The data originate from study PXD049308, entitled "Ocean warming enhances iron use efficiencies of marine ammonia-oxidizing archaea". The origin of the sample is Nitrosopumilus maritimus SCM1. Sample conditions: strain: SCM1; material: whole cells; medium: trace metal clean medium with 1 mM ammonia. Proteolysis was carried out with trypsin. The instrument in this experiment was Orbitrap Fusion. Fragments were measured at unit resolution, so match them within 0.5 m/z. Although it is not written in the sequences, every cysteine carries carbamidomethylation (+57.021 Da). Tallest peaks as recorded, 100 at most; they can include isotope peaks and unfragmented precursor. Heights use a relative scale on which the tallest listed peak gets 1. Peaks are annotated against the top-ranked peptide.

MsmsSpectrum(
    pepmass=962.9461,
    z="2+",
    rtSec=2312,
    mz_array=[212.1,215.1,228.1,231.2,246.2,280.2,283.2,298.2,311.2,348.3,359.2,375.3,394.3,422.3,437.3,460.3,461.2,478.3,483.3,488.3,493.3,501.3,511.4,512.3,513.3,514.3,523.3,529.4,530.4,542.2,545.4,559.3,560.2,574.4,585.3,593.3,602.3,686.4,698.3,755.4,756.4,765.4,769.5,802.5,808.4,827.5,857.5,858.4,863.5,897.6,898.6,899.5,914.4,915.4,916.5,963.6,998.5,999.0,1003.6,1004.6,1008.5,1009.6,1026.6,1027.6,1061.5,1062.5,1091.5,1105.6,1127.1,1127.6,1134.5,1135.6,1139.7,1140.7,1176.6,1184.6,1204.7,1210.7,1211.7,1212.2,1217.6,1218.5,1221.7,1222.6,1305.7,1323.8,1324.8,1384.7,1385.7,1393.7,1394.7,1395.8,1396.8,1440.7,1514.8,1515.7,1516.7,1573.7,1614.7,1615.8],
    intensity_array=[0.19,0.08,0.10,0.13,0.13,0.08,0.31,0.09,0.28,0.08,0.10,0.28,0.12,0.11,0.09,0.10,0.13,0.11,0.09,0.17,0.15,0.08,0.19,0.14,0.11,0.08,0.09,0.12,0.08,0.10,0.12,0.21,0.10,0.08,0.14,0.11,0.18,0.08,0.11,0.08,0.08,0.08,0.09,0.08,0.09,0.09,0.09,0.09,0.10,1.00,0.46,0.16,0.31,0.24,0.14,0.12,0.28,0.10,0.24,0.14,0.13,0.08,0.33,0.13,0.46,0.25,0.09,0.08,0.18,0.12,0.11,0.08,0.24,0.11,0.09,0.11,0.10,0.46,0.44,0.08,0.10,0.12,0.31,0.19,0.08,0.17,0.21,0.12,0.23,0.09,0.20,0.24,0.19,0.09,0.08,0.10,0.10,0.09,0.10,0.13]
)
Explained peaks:
| m/z | ion |
|---|---|
| 228.1 | y2-H2O |
| 246.2 | y2 |
| 283.2 | a2 |
| 311.2 | b2 |
| 359.2 | y3 |
| 394.3 | b3-H2O |
| 523.3 | b4-H2O |
| 545.4 | y4 |
| 686.4 | b5-H2O |
| 802.5 | y6 |
| 1003.6 | y8 |
| 1004.6 | y8 isotope |
| 1105.6 | b9-H2O |
| 1134.5 | y9 |
| 1135.6 | y9 isotope |
| 1221.7 | y10 |
| 1222.6 | y10 isotope |
| 1384.7 | y11 |
| 1614.7 | y13 |
Potential peptides:
1) YFTEYSMSNQEWIVK - confident
Formula: C89H125N19O27S
Precursor error: +3.3 ppm
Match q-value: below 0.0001
Species: Nitrosopumilus maritimus